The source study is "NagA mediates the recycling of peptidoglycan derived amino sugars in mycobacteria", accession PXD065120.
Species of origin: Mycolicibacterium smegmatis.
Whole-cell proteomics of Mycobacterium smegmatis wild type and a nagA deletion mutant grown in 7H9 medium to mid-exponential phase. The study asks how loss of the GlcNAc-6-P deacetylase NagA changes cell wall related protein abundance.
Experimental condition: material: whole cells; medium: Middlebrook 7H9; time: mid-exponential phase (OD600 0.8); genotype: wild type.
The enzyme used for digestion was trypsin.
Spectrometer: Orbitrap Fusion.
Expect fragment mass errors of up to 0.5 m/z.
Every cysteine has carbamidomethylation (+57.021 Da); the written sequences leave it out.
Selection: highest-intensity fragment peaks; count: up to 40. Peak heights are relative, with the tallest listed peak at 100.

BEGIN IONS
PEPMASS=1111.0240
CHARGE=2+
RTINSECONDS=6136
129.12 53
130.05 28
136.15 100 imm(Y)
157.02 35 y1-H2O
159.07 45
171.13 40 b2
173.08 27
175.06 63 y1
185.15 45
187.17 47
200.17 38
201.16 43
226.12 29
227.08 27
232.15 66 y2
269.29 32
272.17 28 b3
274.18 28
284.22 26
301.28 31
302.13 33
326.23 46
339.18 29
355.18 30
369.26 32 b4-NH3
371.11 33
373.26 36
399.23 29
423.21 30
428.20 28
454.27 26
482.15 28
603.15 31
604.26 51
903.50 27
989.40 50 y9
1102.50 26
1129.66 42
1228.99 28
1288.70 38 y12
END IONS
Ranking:
* GLTNATFEVADISSFTGYDGR 90%
Precursor error: -0.0 ppm
Intensity explained: 30%
Source protein: Thiopurine S-methyltransferase (Tpmt) superfamily protein (MSMEG_2539, A0QVD8)
Protein positions: 90-110
Observed mass: 2220.033 Da